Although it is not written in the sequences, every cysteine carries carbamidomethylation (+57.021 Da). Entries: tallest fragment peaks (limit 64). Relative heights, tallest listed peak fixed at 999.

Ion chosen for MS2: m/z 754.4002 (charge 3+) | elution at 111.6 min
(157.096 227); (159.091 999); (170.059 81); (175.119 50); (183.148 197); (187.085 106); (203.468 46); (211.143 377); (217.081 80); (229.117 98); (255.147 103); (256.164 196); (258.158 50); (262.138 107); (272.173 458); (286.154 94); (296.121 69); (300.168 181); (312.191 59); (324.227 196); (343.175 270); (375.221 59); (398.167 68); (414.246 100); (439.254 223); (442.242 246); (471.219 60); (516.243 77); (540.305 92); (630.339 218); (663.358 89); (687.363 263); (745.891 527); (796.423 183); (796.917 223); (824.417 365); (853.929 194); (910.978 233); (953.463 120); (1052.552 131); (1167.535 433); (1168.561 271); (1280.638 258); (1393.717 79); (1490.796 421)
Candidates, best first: unassigned

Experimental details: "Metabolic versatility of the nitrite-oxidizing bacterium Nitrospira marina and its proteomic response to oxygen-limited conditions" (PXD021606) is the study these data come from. Sample species: Nitrospira marina Nb-295. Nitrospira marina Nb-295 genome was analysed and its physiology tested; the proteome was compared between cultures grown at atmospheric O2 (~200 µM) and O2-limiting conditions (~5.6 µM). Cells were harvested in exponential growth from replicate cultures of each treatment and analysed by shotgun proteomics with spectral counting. Digest: trypsin. Spectra were acquired on Q Exactive.